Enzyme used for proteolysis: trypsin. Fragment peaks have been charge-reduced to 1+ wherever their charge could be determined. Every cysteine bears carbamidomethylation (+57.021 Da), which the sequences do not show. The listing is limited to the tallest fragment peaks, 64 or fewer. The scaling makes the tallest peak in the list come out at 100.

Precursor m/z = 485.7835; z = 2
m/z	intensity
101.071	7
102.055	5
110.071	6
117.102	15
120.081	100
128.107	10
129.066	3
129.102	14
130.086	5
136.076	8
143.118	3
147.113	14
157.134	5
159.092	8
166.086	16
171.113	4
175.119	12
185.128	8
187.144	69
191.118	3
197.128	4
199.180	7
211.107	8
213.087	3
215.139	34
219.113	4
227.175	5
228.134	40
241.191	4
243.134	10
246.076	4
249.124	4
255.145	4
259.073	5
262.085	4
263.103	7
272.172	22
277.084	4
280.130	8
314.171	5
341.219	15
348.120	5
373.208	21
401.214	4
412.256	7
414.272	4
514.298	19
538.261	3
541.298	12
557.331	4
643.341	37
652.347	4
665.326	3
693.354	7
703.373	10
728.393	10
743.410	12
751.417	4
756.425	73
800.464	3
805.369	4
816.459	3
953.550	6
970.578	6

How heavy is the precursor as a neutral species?
969.552 Da = 2 × (m/z − 1.00728).

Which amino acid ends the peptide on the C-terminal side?
Arginine, R.

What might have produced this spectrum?
TLLEIEPR
Reliability: 99%

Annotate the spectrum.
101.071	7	?
102.055	5	immonium E
110.071	6	?
117.102	15	?
120.081	100	?
128.107	10	?
129.066	3	?
129.102	14	?
130.086	5	?
136.076	8	?
143.118	3	?
147.113	14	?
157.134	5	?
159.092	8	?
166.086	16	?
171.113	4	?
175.119	12	y1
185.128	8	?
187.144	69	a2
191.118	3	?
197.128	4	b2-H2O
199.180	7	?
211.107	8	?
213.087	3	?
215.139	34	b2
219.113	4	?
227.175	5	?
228.134	40	?
241.191	4	?
243.134	10	?
246.076	4	?
249.124	4	?
255.145	4	y2-NH3
259.073	5	?
262.085	4	?
263.103	7	?
272.172	22	y2
277.084	4	?
280.130	8	?
314.171	5	?
341.219	15	?
348.120	5	?
373.208	21	?
401.214	4	y3
412.256	7	?
414.272	4	?
514.298	19	y4
538.261	3	?
541.298	12	?
557.331	4	?
643.341	37	y5
652.347	4	?
665.326	3	?
693.354	7	?
703.373	10	?
728.393	10	?
743.410	12	?
751.417	4	?
756.425	73	y6
800.464	3	?
805.369	4	?
816.459	3	?
953.550	6	?
970.578	6	?

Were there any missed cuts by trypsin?
Missed cleavages: none.

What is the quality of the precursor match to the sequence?
Computed m/z 485.7820, giving +3.0 ppm error.